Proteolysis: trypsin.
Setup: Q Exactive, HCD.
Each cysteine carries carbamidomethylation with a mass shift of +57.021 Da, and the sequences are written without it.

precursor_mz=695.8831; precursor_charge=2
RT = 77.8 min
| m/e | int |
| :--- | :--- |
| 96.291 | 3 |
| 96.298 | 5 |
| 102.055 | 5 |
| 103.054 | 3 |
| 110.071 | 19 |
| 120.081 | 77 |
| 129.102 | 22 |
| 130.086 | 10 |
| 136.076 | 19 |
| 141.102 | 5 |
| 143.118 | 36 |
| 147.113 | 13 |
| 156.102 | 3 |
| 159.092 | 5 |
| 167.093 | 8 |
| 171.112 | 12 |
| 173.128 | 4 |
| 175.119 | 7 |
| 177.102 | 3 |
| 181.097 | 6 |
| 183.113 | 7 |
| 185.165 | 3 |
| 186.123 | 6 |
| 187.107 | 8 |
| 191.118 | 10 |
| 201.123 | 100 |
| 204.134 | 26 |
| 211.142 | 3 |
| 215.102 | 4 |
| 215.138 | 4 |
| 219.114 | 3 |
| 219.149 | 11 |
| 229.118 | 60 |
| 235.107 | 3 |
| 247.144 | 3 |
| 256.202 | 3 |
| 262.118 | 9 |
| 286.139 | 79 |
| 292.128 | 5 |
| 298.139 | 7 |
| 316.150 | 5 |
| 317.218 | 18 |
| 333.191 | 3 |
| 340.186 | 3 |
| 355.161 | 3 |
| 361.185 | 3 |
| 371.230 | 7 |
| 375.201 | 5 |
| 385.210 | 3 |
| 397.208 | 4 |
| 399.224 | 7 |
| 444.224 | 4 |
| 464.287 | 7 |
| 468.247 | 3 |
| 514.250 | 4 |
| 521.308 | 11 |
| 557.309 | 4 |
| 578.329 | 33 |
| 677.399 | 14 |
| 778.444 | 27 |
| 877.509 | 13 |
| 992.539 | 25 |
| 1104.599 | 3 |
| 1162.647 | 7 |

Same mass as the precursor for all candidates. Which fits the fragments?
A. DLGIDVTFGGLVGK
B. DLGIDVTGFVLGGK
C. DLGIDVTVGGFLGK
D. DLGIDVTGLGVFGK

Answer: C
Matched b and y ions stand at 11 for A, 11 for B, 15 for C and 11 for D.

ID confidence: 99%
Annotation: 201.123: a2; 286.139: b3; 120.081: immonium F; 229.118: b2; 143.118: int(LG-CO); 578.329: y6; 778.444: y8; 204.134: y2; 992.539: y10; 129.102: y1-H2O; 317.218: y3; 677.399: y7; 147.113: y1; 877.509: y9; 171.112: int(LG); 521.308: y5; 130.086: y1-NH3; 262.118: int(GGF); 187.107: y2-NH3; 1162.647: y12; 464.287: y4; 371.230: a4; 298.139: int(DVT-H2O); 399.224: b4; 186.123: y2-H2O; 375.201: int(GGFL); 316.150: int(DVT); 215.102: int(DV); 514.250: b5; 385.210: int(GIDV); 361.185: int(VGGF)